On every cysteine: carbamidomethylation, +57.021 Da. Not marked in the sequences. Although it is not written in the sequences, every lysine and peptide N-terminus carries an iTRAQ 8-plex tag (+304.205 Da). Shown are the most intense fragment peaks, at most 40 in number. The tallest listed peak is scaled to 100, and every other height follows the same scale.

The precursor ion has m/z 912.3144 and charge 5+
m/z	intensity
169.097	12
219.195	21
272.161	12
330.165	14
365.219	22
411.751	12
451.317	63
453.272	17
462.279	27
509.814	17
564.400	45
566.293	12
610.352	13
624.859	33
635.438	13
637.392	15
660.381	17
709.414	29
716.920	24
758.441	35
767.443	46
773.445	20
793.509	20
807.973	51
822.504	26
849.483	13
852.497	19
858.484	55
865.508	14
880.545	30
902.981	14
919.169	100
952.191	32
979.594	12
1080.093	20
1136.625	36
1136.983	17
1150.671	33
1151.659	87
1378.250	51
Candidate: SFAVLTLDPALTVAVPEGTVISGKNEDGSTVSGTALK (0.90)
PTMs: only the fixed ones
Molecular formula: C181[13C]21H338N49[15N]3O65
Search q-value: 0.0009
From protein: Uncharacterized protein (PTTT1_LOCUS39312, A0A8J9TIT4)
Location: 37-73
Marked peaks:
919.169  y22+++
1151.659  b8
451.317  y1
1378.250  y22++
564.400  y2
1136.625  y17++
1150.671  y9-NH3
952.191  y23+++
880.545  y6
709.414  b4
822.504  b5
793.509  y5
1080.093  y16++
330.165  int(TLD)
635.438  y3
610.352  b3
272.161  int(TVA)
979.594  y7
169.097  int(PA)

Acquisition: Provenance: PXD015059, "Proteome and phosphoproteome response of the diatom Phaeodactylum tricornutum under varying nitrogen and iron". Origin (species): Phaeodactylum tricornutum. The peptides result from digestion with trypsin. The instrument was LTQ Orbitrap Velos.